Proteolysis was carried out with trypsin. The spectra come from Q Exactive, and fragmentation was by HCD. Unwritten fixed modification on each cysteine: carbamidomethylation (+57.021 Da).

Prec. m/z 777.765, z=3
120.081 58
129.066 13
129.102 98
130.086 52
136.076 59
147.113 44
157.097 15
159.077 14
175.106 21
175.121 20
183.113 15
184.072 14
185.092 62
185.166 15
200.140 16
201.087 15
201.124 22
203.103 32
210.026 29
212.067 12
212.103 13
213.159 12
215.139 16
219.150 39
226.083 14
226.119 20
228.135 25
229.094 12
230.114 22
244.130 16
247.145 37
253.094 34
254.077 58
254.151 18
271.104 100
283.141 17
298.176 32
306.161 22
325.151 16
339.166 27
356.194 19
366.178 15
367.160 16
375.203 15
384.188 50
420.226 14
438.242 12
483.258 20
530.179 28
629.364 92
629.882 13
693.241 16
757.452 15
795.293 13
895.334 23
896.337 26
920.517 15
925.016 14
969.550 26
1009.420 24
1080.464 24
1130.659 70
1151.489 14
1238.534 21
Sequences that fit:
  [+42.0106]-NNLVFVQTDKPIYKPGQTVK [very weak, 35%]
Neutral mass: 2330.273 Da
Ion assignments:
147.113 → y1
629.364 → y6
757.452 → y7
920.517 → y8
1130.659 → y10
629.882 → y11++
925.016 → y16++
271.104 → b2
384.188 → b3
483.258 → b4
129.102 → y1-H2O
130.086 → y1-NH3
253.094 → b2-H2O
254.077 → b2-NH3
366.178 → b3-H2O
367.160 → b3-NH3
129.066 → a1
356.194 → a3
183.113 → TV-H2O internal
185.166 → LV-CO internal
200.140 → NL-CO internal
201.124 → TV internal
212.103 → QT-H2O internal
213.159 → LV internal
219.150 → VF-CO internal
228.135 → NL internal
230.114 → QT internal
244.130 → DK internal
247.145 → VF internal
283.141 → PGQ internal
375.203 → FVQ internal
120.081 → imm F
136.076 → imm Y